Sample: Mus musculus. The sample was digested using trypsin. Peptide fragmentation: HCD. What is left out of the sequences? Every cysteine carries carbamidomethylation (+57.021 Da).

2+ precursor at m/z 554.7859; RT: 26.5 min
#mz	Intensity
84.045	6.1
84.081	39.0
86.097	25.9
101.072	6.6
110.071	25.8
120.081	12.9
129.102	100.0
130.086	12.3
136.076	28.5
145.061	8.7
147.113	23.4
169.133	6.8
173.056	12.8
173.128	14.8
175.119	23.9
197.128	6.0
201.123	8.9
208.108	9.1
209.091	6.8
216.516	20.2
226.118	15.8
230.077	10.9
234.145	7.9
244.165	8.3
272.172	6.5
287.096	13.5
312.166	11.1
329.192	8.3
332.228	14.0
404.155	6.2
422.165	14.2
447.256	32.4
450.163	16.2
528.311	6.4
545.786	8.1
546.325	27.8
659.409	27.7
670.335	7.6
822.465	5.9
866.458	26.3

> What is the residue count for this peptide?
Peptide length = 11 residues.

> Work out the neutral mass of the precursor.
Neutral mass = 2 × (m/z − 1.00728) = 1107.557 Da.

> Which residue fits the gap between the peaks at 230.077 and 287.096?
Measured gap 57.019 versus residue mass 57.021: a match to glycine (G).

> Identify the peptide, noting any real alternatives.
DGGGYIVN(deam)GKK, 0.99

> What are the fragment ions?
84.08 (K-NH3 immonium); 86.10 (L/I immonium); 129.10 (y1-H2O+); 130.09 (y1-NH3+); 136.08 (Y immonium); 145.06 (a2+); 147.11 (y1+); 173.06 (b2+); 230.08 (b3+); 287.10 (b4+); 332.23 (y3+); 422.17 (a5+); 447.26 (y4+); 450.16 (b5+); 545.79 (prec-H2O++); 546.33 (y5+); 659.41 (y6+); 822.47 (y7+)